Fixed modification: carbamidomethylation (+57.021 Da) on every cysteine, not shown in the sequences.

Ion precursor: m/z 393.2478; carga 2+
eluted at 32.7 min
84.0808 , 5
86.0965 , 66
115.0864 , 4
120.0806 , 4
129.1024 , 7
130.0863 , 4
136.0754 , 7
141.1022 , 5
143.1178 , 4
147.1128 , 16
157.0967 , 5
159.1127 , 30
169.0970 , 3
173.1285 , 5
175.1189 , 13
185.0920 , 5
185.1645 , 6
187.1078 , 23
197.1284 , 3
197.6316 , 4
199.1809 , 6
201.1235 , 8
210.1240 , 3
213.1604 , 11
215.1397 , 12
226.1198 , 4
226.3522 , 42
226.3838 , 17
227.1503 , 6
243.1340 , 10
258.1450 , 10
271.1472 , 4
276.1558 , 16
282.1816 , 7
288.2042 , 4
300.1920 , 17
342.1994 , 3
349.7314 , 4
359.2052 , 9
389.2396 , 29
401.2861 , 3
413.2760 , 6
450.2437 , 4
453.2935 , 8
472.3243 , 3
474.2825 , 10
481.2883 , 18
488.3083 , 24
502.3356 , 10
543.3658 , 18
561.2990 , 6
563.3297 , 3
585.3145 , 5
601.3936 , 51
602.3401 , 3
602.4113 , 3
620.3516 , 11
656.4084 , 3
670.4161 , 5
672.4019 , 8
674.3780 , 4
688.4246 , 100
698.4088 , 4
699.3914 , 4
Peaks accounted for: 175.1189 y1, 288.2042 y2, 401.2861 y3, 472.3243 y4, 543.3658 y5, 672.4019 y6, 243.1340 b2, 215.1397 a2, 86.0965 immonium L/I
Peptide matches:
#1 LEAAILR	high
#2 SPVTLLR	very low
Formula: C35H64N10O10
Theoretical neutral mass: 784.4807 Da
Precursor error: +0.5 ppm
Bonds covered: 6 of 6
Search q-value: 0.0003
Protein: Envoplakin (EVPL, Q92817)
Protein's organism: Homo sapiens

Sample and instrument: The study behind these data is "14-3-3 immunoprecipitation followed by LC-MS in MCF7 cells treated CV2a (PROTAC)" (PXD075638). Taxon: Homo sapiens. Sample details: strain: MCF7; material: cells; extract: pan-14-3-3 immunoprecipitation. Proteins were digested with trypsin. Spectra were acquired by HCD fragmentation; the instrument was Orbitrap Exploris 480.